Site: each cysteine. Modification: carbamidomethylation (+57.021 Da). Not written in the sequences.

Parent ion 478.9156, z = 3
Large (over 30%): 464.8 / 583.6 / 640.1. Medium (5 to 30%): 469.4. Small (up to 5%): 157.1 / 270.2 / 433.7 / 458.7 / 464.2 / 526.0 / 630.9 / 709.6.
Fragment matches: 157.1 b1, 270.2 b2, 469.4 y7²⁺, 526.0 y8²⁺, 583.6 y9²⁺, 640.1 y10²⁺
Top hit: [+43.0058]-ILDIACWVHHK
Reliability: fairly confident, 85%
Alternatives: anything else [doubtful, 15%]
Modified residues: carbamylation on the N-terminus
Chemical formula: C65H99N19O16S
Theoretical neutral mass: 1433.7238 Da
Bond coverage: 4 of 10
Protein: Cathepsin D (Ctsd, P18242)
Position in protein: 112-122
Organism: Mus musculus
Neutral mass: 1433.725 Da
Order not fixed by the main ion series: A5-K11

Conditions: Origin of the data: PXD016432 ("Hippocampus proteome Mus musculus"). Sample organism: Mus musculus. Peptides were generated by digestion with trypsin. Instrument: Orbitrap Fusion ETD (fragmentation by CID). The fragment scans are low resolution (about ±0.5 m/z).